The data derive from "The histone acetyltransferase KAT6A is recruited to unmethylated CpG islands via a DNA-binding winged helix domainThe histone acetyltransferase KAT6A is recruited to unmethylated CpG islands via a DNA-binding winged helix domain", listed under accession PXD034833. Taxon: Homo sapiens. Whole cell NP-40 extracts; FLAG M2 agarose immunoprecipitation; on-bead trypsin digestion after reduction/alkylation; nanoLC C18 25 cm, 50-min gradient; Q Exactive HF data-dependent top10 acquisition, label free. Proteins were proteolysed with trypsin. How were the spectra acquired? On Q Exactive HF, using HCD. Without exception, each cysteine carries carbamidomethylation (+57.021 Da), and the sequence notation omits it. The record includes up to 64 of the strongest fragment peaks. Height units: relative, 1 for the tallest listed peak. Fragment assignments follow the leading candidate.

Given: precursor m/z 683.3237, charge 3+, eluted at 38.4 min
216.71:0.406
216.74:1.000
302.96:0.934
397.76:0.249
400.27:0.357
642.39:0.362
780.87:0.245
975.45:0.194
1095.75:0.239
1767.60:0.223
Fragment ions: 400.27 -> y3; 642.39 -> y5; 780.87 -> y13(2+)
Sequence: VASETHSEGSEYEELPKR
Probability correct: 60%
Other candidates: something else [40%]
Neutral mass: 2046.949 Da